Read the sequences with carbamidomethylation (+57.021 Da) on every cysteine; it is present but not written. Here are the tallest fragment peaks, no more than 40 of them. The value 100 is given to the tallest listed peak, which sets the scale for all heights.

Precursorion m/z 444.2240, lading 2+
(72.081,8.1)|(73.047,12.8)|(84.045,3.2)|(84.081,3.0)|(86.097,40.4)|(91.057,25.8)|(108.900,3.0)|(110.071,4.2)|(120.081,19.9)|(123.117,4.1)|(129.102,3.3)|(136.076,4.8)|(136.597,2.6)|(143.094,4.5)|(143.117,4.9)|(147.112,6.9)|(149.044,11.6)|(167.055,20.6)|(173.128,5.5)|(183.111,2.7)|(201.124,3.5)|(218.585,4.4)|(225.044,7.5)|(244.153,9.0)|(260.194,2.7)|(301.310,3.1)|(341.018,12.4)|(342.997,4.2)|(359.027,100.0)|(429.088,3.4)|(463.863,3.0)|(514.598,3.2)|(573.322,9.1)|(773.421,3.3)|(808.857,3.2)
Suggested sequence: no peptide assigned
Neutral mass: 886.433 Da

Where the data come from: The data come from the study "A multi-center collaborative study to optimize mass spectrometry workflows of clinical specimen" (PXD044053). Sample: Homo sapiens. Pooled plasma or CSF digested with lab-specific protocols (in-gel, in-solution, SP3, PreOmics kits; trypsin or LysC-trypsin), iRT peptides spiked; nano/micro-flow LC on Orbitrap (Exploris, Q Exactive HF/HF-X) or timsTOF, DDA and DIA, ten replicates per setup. Proteins were cut into peptides with trypsin. The fragments were produced by HCD.